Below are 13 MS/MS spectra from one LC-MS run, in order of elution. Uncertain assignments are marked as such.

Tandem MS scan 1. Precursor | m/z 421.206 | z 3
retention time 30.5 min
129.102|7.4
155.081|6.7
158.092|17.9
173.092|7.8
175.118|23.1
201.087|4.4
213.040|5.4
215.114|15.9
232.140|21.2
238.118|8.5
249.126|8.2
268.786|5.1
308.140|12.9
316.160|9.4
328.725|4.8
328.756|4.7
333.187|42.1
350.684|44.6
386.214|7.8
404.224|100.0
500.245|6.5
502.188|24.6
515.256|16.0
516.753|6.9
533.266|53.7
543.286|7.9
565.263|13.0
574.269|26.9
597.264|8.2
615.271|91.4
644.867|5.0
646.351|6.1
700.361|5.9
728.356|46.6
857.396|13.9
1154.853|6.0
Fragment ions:
175.118: y1 +R
232.140: y2 +G
333.187: y3 +T
404.224: y4 +A
533.266: y5 +E
646.351: y6 +L
516.753: y9^2 +RDD
574.269: y10^2 +D
500.245: b4
615.271: b5 +D
308.140: b5^2
728.356: b6 +L
857.396: b7 +E
158.092: y1-NH3
215.114: y2-NH3
316.160: y3-NH3
386.214: y4-H2O
565.263: y10-H2O^2
597.264: b5-H2O
700.361: a6
155.081: internal AT-H2O
173.092: internal AT
201.087: internal EA
502.188: internal DRDD
Interpretation: IDRDDLEATGR with an M+1 precursor
Confidence: 0.90

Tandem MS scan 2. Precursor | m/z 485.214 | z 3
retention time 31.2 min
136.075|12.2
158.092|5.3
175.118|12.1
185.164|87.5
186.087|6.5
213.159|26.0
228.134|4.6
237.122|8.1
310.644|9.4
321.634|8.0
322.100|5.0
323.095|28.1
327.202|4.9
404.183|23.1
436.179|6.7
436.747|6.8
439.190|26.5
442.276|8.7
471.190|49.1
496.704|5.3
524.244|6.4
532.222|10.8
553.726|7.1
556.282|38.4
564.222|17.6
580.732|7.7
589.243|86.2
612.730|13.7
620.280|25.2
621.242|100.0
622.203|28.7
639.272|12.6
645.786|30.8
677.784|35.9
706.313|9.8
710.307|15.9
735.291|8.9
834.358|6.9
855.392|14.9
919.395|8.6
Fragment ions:
175.118: y1 +R
620.280: y5
310.644: y5^2
471.190: y8^2 +PSD[+21.9819]
564.222: y10^2 +AD
621.242: y11^2 +N
677.784: y12^2 +L
213.159: b2 +VL
327.202: b3 +N
834.358: b8
158.092: y1-NH3
556.282: y5-CH4SO
439.190: y8-CH4SO^2
532.222: y10-CH4SO^2
589.243: y11-CH4SO^2
612.730: y11-NH3^2
645.786: y12-CH4SO^2
185.164: a2
186.087: internal NA
228.134: internal LN
322.100: internal PSD[+21.9819]
Interpretation: VLNADPSDPM[+15.9949]NSR with a sodium ion in place of a proton (+21.982 Da); the site is not settled
Confidence: 0.85

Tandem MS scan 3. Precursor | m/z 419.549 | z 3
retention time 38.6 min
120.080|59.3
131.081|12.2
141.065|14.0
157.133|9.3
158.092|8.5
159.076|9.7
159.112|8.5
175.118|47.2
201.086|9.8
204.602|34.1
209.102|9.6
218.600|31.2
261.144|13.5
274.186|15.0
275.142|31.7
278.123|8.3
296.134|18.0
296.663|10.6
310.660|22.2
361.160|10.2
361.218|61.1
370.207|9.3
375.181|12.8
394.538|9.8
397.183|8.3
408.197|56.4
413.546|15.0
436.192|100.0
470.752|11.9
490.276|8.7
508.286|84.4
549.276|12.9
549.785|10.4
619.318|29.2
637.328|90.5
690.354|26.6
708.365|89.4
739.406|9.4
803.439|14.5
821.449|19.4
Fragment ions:
175.118: y1 +R
274.186: y2 +V
361.218: y3 +S
508.286: y4 +F
637.328: y5 +E
708.365: y6 +A
821.449: y7 +L
549.785: y10^2 +S[-18.0106]AH
159.076: b2 +GT
436.192: b5 +S[-18.0106]AH
218.600: b5^2
549.276: b6 +L
275.142: b6^2
310.660: b7^2 +A
375.181: b8^2 +E
158.092: y1-NH3
490.276: y4-H2O
619.318: y5-H2O
690.354: y6-H2O
803.439: y7-H2O
470.752: y8-H2O^2
141.065: b2-H2O
131.081: a2
408.197: a5
413.546: precursor-H2O^3
201.086: internal AE
209.102: internal AH
278.123: internal S[-18.0106]AH
120.080: imm. F
Interpretation: GTS[-18.0106]AHLAEFSVR
Confidence: 0.60

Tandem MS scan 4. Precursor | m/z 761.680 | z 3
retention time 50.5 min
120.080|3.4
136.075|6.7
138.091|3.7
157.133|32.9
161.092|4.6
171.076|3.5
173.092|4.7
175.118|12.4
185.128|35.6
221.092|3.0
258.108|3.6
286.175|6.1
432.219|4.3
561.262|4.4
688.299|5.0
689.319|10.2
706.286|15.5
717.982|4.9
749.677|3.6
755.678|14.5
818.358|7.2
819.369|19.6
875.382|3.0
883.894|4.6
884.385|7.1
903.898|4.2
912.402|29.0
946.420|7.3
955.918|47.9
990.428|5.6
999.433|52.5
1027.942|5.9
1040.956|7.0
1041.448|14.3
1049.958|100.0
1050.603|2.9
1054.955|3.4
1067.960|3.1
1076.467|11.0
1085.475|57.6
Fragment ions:
175.118: y1 +R
432.219: y3 +QE
561.262: y4 +E
689.319: y5 +Q
818.358: y6 +E
946.420: y7 +Q
706.286: y11^2
819.369: y13^2 +IL
883.894: y14^2 +E
912.402: y15^2 +G
955.918: y16^2 +S
999.433: y17^2 +S
1049.958: y18^2 +T
1085.475: y19^2 +A
185.128: b2 +IA
286.175: b3 +T
875.382: y14-NH3^2
990.428: y17-H2O^2
1040.956: y18-H2O^2
1041.448: y18-NH3^2
1076.467: y19-H2O^2
157.133: a2
755.678: precursor-H2O^3
173.092: internal AT
258.108: internal QE
Interpretation: IATSSGEILGEQEQEQEQER, carrying a sodium ion in place of a proton (+21.982 Da) at an undetermined site
Confidence: 0.90

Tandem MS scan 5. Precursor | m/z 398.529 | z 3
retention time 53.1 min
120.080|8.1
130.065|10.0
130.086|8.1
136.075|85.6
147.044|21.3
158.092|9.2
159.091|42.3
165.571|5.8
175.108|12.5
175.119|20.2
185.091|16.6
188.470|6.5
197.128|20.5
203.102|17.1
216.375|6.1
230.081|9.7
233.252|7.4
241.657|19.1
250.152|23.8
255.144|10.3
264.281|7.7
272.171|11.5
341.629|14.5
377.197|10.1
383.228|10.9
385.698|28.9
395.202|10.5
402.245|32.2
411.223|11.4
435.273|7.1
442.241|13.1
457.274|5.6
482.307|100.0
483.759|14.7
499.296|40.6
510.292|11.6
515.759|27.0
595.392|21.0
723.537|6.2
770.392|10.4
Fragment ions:
175.119: y1 +R
435.273: y3 +LF
770.392: y6 +HT[-18.0106]D
385.698: y6^2
442.241: y7^2 +I
515.759: y8^2 +M[+15.9949]
158.092: y1-NH3
483.759: y8-CH4SO^2
377.197: precursor-CH4SO^3
120.080: imm. F
136.075: imm. Y
Interpretation: YM[+15.9949]IHT[-18.0106]DLFR
Confidence: 0.60
Could also be: YM[+15.9949]IHTD[-18.0106]LFR (prob. 0.25)
Localization is not certain.

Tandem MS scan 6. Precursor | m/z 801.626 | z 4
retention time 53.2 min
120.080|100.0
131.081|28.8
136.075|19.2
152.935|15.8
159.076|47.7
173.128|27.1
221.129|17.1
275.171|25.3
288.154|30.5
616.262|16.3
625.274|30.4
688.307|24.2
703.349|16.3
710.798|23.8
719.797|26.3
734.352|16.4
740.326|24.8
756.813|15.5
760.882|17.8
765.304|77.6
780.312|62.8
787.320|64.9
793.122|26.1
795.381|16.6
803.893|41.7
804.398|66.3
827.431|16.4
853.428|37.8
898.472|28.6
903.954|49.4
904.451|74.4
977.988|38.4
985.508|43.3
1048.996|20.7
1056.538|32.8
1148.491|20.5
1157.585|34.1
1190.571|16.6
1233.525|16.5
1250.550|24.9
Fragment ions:
275.171: y2 +QK
827.431: y7
898.472: y8 +A
985.508: y9 +S
1056.538: y10 +A
1157.585: y11 +T
703.349: y13^2 +TF
803.893: y15^2 +SN
853.428: y16^2 +V
903.954: y17^2 +T
159.076: b2 +AS
688.307: b7
1148.491: b12
625.274: b13^2 +T
795.381: y15-NH3^2
616.262: b13-H2O^2
740.326: b15-H2O^2
131.081: a2
288.154: internal TVS
120.080: imm. F
136.075: imm. Y
804.398: y15^2 13C
904.451: y17^2 13C
Interpretation: ASGTYAHTSGTNTFTVSNTFTASATHTNVQK with an M+1 precursor
Confidence: 0.45
Could also be: ASGTYAHTSGTNTFTVSN[+0.9840]TFTASATHTNVQK (prob. 0.15); ASGTYAHTSGTN[+0.9840]TFTVSNTFTASATHTNVQK (prob. 0.05)

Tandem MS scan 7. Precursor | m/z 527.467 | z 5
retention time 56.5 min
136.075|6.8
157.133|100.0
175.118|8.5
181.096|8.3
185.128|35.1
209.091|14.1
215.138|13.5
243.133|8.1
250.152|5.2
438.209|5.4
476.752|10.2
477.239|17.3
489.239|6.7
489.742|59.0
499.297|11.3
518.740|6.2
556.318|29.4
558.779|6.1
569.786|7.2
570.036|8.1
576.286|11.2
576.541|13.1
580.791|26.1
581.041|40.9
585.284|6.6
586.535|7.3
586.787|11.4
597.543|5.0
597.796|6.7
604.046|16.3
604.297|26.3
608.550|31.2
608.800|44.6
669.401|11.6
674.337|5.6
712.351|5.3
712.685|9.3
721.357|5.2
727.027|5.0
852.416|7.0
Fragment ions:
175.118: y1 +R
499.297: y5
250.152: y5^2
556.318: y6 +G
669.401: y7 +I
185.128: b2 +AL
585.284: y11-NH3^2
157.133: a2
136.075: imm. Y
Interpretation: ALEPGTYHVHTQLNIEHIGPGLGR with an aluminium ion in place of three protons (+23.958 Da) (unlocalised)
Confidence: 0.40

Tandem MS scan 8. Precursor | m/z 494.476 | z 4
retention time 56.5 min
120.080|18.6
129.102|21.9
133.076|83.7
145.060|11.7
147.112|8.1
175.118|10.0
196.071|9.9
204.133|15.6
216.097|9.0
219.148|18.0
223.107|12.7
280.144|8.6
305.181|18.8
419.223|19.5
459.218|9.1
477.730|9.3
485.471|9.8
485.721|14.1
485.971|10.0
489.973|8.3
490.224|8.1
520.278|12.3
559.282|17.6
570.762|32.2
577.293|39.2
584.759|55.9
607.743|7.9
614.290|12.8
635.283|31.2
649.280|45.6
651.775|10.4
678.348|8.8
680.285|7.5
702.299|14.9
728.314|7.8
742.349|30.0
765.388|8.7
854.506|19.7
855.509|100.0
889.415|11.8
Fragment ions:
147.112: y1 +K
204.133: y2 +G
305.181: y3 +T
419.223: y4 +N
577.293: y6 +GT
651.775: y13^2
702.299: y14^2 +T
145.060: b2 +SG
459.218: b5 +VNT
129.102: y1-H2O
559.282: y6-H2O
280.144: y6-H2O^2
489.973: precursor-H2O^4
490.224: precursor-NH3^4
Interpretation: SGVNTLTTAVGEETGTNTGK with a calcium ion in place of two protons (+37.947 Da) (unlocalised)
Confidence: 0.90

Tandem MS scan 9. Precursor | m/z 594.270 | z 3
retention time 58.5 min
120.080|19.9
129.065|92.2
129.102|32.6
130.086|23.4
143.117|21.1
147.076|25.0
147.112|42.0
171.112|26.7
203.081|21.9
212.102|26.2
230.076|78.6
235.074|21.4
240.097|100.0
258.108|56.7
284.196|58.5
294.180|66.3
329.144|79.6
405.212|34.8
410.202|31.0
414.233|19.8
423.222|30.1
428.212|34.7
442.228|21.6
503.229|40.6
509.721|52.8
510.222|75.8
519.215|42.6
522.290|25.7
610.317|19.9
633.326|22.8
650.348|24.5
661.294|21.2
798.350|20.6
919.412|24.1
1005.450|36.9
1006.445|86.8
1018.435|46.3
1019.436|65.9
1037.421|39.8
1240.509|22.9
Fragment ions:
147.112: y1 +K
294.180: y2 +F
423.222: y3 +E
522.290: y4 +V
650.348: y5 +Q
610.317: b6
129.102: y1-H2O
130.086: y1-NH3
405.212: y3-H2O
633.326: y5-NH3
919.412: y8-H2O
1006.445: y9-H2O
1240.509: y11-H2O
410.202: internal NN[-17.0265]VV
120.080: imm. F
Interpretation: INN[-17.0265]VVSM[+15.9949]SDGDQVEFK
Confidence: 0.20
Could also be: IN[-17.0265]NVVSM[+15.9949]SDGDQVEFK (prob. 0.20)
Localization is not certain.

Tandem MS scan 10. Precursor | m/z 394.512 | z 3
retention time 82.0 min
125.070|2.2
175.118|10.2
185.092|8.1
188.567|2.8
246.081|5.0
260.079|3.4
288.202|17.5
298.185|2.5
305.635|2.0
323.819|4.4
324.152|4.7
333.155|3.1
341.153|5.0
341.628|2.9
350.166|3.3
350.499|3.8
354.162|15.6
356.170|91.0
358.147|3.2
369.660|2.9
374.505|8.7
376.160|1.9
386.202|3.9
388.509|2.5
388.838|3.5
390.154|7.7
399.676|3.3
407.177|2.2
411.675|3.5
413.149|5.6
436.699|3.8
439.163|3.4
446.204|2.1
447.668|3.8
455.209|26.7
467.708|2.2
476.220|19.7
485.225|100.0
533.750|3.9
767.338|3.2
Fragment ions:
175.118: y1 +R
288.202: y2 +I
436.699: y7^2
485.225: y8^2 +P
323.819: y8^3
533.750: y9^2 +P
356.170: y9^3
399.676: y6-NH3^2
476.220: y8-H2O^2
185.092: a2
388.509: precursor-H2O^3
388.838: precursor-NH3^3
324.152: y8^3 13C
Interpretation: DPPGNIFDIR, carrying a calcium ion in place of two protons (+37.947 Da) at an undetermined site
Confidence: 0.90

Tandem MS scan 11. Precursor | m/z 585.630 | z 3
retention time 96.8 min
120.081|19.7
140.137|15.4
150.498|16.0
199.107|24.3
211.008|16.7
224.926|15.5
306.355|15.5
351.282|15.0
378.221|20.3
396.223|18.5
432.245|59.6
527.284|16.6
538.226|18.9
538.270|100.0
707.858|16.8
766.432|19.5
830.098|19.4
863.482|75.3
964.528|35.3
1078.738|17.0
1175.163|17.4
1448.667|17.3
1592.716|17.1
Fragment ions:
766.432: y7
863.482: y8 +P
432.245: y8^2
964.528: y9 +T
707.858: y13^2
538.270: y15^3 +PT
120.081: imm. F
Interpretation: AAPTFDSTTPANAHVVR
Confidence: 0.90

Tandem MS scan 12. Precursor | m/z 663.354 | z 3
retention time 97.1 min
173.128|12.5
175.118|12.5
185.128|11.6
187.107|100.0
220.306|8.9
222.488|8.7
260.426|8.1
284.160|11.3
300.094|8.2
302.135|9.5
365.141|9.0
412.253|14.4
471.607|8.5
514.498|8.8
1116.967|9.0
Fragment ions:
187.107: y2 +PA
302.135: y3 +D
185.128: b2 +IA
412.253: b4 +IN
Interpretation: IAINLGSSSTVGATSITLDPA
Confidence: 0.60

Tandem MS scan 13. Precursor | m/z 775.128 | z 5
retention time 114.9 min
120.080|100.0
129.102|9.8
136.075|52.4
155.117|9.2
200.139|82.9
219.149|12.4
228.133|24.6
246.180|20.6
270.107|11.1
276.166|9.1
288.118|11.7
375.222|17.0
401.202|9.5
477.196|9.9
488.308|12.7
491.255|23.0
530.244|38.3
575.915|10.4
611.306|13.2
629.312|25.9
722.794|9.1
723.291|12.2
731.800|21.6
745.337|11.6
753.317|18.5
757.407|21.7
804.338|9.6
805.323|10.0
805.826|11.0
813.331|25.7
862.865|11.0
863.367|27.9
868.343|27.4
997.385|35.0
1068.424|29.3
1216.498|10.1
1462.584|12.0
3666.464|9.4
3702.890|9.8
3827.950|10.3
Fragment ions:
276.166: y2 +TR
491.255: y5 +GSA
753.317: y7 +DM[+15.9949]
868.343: y8 +D
997.385: y9 +E
1068.424: y10 +A
228.133: b2 +NI
1462.584: b14
731.800: b14^2
813.331: b15^2 +Y
862.865: b16^2 +V
722.794: b14-H2O^2
723.291: b14-NH3^2
200.139: a2
477.196: internal FVDD
120.080: imm. F
136.075: imm. Y
Interpretation: NIADSKNDN[+0.9840]GTDSEYVIFVDDVEDFAEDDM[+15.9949]GSATR
Confidence: 0.75
Could also be: NIADSKN[+0.9840]DNGTDSEYVIFVDDVEDFAEDDM[+15.9949]GSATR (prob. 0.15)
Localization is not certain.

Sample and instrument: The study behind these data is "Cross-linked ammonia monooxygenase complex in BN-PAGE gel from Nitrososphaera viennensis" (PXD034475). The sample under study is from Nitrososphaera viennensis EN76. Recorded for this sample: strain: EN76; material: membrane protein complex (ammonia monooxygenase band); treatment: DSSO cross-linking; medium: freshwater medium with ammonium chloride and pyruvate, continuous culture; extract: DDM membrane extract, BN-PAGE band 7. Proteins were proteolysed with trypsin. Instrument: Q Exactive HF (fragmentation by HCD).